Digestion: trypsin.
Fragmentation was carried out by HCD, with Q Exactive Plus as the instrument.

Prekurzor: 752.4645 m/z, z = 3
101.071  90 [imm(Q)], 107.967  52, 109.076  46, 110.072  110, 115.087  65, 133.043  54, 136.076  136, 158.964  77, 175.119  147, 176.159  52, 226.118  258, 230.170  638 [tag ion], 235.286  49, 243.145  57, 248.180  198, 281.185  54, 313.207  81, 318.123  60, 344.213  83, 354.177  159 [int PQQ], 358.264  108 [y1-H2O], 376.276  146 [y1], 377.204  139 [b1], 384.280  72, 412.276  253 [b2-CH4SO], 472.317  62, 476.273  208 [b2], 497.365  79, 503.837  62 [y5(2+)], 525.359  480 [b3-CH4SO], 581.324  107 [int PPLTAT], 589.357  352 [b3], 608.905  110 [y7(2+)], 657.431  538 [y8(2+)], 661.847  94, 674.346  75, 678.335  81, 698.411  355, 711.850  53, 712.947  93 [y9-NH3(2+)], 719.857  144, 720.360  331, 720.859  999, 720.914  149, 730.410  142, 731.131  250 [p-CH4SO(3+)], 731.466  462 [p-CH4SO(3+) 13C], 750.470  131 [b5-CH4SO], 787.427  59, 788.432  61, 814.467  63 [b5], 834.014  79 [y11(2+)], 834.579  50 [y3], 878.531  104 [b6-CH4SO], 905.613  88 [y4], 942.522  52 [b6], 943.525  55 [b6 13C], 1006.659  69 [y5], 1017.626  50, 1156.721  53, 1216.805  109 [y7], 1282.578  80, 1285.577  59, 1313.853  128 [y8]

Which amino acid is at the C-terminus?
K (lysine).

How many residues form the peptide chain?
14 residues long.

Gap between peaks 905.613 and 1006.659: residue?
A gap of 101.046 fits threonine (T), residue mass 101.048.

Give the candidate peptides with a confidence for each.
[TMT6plex]-M[Oxidation]VIPQQPPLTATK[TMT6plex]K[TMT6plex]
Probability correct: 99%
Also possible: none close

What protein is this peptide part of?
Lipoma-preferred partner homolog (Lpp, Q8BFW7), residues 165 to 178.

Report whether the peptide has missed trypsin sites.
The count is 1, after K13.